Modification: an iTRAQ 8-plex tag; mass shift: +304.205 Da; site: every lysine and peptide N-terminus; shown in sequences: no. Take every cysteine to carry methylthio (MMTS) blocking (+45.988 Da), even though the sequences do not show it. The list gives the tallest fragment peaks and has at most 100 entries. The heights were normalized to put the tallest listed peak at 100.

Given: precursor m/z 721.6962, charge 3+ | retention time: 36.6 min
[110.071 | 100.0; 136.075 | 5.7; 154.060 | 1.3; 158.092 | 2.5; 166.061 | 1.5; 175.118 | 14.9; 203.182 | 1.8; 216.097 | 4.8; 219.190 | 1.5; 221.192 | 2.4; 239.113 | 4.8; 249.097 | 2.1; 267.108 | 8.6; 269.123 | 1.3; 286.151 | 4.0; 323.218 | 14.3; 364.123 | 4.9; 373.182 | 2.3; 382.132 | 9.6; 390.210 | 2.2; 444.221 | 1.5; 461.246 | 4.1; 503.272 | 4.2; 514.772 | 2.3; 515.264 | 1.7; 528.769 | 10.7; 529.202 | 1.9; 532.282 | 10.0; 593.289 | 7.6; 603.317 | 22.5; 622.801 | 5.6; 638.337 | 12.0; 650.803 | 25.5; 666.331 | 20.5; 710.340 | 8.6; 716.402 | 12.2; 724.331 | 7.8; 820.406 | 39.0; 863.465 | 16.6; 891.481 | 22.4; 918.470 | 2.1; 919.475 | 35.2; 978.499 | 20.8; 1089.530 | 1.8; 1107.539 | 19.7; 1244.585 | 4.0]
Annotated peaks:
H immonium 110.071
b5 820.406
b6 919.475
b9++ 650.803
y6 603.317
a6 891.481
y9 978.499
b3 666.331
y10 1107.539
y8 863.465
y1 175.118
y7 716.402
a3 638.337
b7++ 528.769
y5 532.282
int(HED) 382.132
int(HE) 267.108
b10++ 724.331
b8++ 593.289
Y immonium 136.075
y11++ 622.801
int(HED-H2O) 364.123
int(SQ) 216.097
int(HE-CO) 239.113
b2 503.272
y4 461.246
y11 1244.585
y2-NH3 286.151
y1-NH3 158.092
y3-NH3 373.182
y3 390.210
int(HE-H2O) 249.097
int(HEDF) 529.202
y10-H2O 1089.530
y5-NH3 515.264
y4-NH3 444.221
Assignment: Q(-17.03)SYPGVHEDFIAAASQR
Probability correct: 75%
Runners-up: something else (25%)

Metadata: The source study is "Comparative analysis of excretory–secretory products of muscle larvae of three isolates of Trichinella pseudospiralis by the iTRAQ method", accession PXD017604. Sample origin: Trichinella pseudospiralis. ES proteins digested enzymatically, labelled with iTRAQ (113/117 USA, 114/118 AUS, 115/119 RUS), pooled and fractionated; LC-MS/MS on Q Exactive. The sample: material: excretory-secretory products of muscle larvae; time: muscle larva stage; isolates mixed: USA, Australia, Russia (2 channels each). Digestion was done with trypsin. Instrument | Q Exactive.